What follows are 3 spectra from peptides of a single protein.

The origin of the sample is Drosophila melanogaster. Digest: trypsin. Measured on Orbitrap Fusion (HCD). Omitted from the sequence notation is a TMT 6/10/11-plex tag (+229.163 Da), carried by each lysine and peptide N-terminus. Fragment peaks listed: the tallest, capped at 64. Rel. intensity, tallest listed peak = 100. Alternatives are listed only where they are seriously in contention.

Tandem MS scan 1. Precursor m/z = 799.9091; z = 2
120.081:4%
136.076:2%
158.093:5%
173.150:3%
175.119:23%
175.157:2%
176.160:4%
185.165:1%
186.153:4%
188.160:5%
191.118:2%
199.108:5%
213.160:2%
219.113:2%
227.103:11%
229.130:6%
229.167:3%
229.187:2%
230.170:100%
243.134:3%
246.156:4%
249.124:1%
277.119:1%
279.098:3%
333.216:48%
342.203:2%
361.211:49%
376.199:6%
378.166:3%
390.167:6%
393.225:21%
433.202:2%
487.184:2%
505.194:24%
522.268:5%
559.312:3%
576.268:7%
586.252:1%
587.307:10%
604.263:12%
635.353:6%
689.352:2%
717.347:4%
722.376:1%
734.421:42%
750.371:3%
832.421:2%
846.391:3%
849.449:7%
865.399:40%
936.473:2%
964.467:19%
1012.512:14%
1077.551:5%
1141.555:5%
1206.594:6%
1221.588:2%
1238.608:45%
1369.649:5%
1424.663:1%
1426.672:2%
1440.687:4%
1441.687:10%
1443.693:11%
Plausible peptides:
#1 MPEYDVIEFAR (prob. 99%)
Labelled peaks: tag ion (230.17) | b1 (361.21) | a1 (333.22) | y10 (1238.61) | y6 (734.42) | b5 (865.40) | int. PEYD (505.19) | y1 (175.12) | y3 (393.23) | b6 (964.47) | y8 (1012.51) | int. PEYDV (604.26) | int. PE (227.10) | b3 (587.31) | y7 (849.45) | b8 (1206.59) | y2-NH3 (229.13) | y3-NH3 (376.20) | int. PEY (390.17) | y5 (635.35) | int. PE-CO (199.11) | b7 (1077.55) | y4 (522.27) | y1-NH3 (158.09) | y9 (1141.56) | Imm-F (120.08) | y2 (246.16) | int. PEYDVI (717.35) | b4 (750.37) | int. YD (279.10) | int. IE (243.13) | int. YDV (378.17) | a3 (559.31) | int. FA (219.11) | int. VIE (342.20) | y7-NH3 (832.42) | a6 (936.47) | int. FA-CO (191.12) | Imm-Y (136.08) | int. VI (213.16) | y10-NH3 (1221.59) | int. EF-CO (249.12) | a4 (722.38) | int. VI-CO (185.17) | int. EF (277.12)

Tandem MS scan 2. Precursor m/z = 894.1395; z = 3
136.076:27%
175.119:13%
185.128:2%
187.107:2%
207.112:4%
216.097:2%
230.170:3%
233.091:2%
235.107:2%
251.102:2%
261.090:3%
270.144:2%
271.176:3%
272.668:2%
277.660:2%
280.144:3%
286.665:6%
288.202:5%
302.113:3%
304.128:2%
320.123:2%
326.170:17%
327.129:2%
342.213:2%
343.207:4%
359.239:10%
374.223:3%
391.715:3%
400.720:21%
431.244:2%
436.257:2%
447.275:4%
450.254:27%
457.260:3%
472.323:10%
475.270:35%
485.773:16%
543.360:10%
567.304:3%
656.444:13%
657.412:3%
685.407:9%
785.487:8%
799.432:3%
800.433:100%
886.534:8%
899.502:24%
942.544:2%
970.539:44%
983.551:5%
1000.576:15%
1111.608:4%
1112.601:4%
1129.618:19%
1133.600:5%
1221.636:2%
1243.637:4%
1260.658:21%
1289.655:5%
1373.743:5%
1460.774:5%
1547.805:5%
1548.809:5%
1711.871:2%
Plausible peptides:
#1 GSTPLDVAYSSLMENTELALALR (prob. 99%)
Labelled peaks: b6 (800.43) | b8 (970.54) | b3 (475.27) | Imm-Y (136.08) | b7 (899.50) | y11 (1260.66) | y10 (1129.62) | int. PLD (326.17) | y9 (1000.58) | y1 (175.12) | y6 (656.44) | y3 (359.24) | y4 (472.32) | y5 (543.36) | b5 (685.41) | y7 (785.49) | y8 (886.53) | y12 (1373.74) | y14 isotope (1548.81) | b9 (1133.60) | b11-H2O (1289.66) | y2 (288.20) | y14 (1547.81) | y9-NH3 (983.55) | y13 (1460.77) | y10-NH3 (1112.60) | a3 (447.28) | y11-NH3 (1243.64) | y10-H2O (1111.61) | int. AY-CO (207.11) | b3-H2O (457.26) | b2 (374.22) | tag ion (230.17) | y2-NH3 (271.18) | a5 (657.41) | int. ME (261.09) | a8 (942.54) | int. NT (216.10) | int. AY (235.11) | int. LA (185.13) | int. YS (251.10) | y3-NH3 (342.21) | int. YS-H2O (233.09)

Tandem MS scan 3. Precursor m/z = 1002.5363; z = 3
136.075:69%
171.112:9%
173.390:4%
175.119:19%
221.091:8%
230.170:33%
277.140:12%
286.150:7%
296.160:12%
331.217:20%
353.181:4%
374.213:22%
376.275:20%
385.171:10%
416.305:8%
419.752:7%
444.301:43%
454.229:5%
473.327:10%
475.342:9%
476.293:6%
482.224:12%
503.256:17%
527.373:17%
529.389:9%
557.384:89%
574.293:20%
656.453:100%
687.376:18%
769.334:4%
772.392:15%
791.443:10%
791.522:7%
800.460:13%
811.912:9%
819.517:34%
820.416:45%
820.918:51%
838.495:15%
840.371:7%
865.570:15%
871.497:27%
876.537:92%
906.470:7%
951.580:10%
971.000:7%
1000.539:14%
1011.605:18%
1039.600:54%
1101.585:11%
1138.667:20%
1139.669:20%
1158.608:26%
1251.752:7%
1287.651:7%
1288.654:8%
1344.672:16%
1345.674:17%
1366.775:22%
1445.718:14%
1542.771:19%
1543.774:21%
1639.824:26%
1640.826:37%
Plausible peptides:
#1 TLLVYGYVLDPPTGEGTEALLAEAQR (prob. 99%)
Labelled peaks: b4 (656.45) | b6 (876.54) | b3 (557.38) | Imm-Y (136.08) | b7 (1039.60) | y16 2+ isotope (820.92) | y16 2+ (820.42) | b2 (444.30) | y16 isotope (1640.83) | b5 (819.52) | tag ion (230.17) | y8 (871.50) | y11 (1158.61) | y16 (1639.82) | b10 (1366.78) | y3 (374.21) | y15 isotope (1543.77) | b8 isotope (1139.67) | b1 (331.22) | y5 (574.29) | b8 (1138.67) | y15 (1542.77) | y1 (175.12) | a7 (1011.61) | y6 (687.38) | y13 isotope (1345.67) | y4 (503.26) | y13 (1344.67) | y14 (1445.72) | y9 (1000.54) | y7 (800.46) | int. PPT (296.16) | int. PPTGE (482.22) | y10 (1101.59) | int. PTGE (385.17) | a3 (529.39) | a2 (416.31) | int. YG (221.09) | y12 isotope (1288.65) | y12 (1287.65) | b9 (1251.75) | a5 (791.52) | y2-NH3 (286.15) | int. PPTG (353.18)

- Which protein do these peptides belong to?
  Ryanodine receptor (RyR, Q24498).